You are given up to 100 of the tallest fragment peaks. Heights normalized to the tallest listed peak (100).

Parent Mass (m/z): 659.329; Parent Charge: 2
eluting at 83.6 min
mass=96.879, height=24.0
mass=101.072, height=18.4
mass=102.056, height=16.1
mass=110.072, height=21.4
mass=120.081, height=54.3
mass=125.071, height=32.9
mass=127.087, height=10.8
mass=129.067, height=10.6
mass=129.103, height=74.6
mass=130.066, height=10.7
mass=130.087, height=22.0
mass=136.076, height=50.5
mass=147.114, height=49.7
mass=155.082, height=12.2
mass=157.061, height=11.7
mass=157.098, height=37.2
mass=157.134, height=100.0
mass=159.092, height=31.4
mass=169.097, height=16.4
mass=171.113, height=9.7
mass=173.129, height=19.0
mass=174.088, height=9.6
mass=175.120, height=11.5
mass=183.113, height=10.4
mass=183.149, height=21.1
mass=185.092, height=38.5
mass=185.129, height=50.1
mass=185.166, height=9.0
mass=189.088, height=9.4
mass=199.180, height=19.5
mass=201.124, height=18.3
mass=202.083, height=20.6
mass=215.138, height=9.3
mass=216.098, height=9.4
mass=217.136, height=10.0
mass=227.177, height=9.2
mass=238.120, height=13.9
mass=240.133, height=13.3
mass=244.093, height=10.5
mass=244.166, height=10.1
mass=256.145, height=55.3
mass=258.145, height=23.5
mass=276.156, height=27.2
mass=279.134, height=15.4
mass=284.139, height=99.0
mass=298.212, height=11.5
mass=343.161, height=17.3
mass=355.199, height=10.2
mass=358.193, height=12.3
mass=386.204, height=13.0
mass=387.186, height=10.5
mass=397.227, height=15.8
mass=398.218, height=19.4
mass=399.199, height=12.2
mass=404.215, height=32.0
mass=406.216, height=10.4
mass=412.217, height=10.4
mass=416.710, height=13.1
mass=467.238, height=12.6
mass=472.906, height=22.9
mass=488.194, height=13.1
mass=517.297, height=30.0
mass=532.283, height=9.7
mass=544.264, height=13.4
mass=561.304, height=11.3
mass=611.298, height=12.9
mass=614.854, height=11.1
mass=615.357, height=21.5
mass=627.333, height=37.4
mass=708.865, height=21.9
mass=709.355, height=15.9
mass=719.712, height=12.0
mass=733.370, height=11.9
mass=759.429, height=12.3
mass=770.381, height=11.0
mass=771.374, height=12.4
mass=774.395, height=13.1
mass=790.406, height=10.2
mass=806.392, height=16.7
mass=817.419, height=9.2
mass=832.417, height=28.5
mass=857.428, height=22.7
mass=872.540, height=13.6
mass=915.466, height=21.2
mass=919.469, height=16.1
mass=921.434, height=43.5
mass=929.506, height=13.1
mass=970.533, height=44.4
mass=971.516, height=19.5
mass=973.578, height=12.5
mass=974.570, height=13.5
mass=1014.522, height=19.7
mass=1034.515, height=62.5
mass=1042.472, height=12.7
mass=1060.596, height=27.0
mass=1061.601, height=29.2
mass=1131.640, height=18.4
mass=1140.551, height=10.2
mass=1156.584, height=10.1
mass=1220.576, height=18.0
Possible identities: {"PWLM(ox)EQLQEK": "99%"}
Calculated monoisotopic mass: 1316.6435 Da
Explained intensity: 33%
Bond coverage: 8 of 9
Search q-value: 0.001
Protein match: 5'-3' exoribonuclease 1 (XRN1, P22147)
Species: Saccharomyces cerevisiae
Observed mass: 1316.643 Da
Assigned peaks: [(147.11, "y1"), (276.16, "y2"), (404.22, "y3"), (517.30, "y4"), (774.40, "y6"), (921.43, "y7"), (1034.52, "y8"), (1220.58, "y9"), (284.14, "b2"), (397.23, "b3"), (544.26, "b4"), (129.10, "y1-18"), (130.09, "y1-17"), (258.15, "y2-18"), (386.20, "y3-18"), (387.19, "y3-17"), (256.15, "a2"), (627.33, "precursor-64^2+"), (101.07, "immonium Q"), (102.06, "immonium E"), (159.09, "immonium W")]

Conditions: The biological source of the sample is Saccharomyces cerevisiae. Conditions of this sample: treatment: anti-FLAG pull-down (bait Xrn1-FLAG); extract: SDS-PAGE in-gel tryptic digest. Digestion: trypsin. The instrument was Q Exactive, and the fragmentation method was HCD.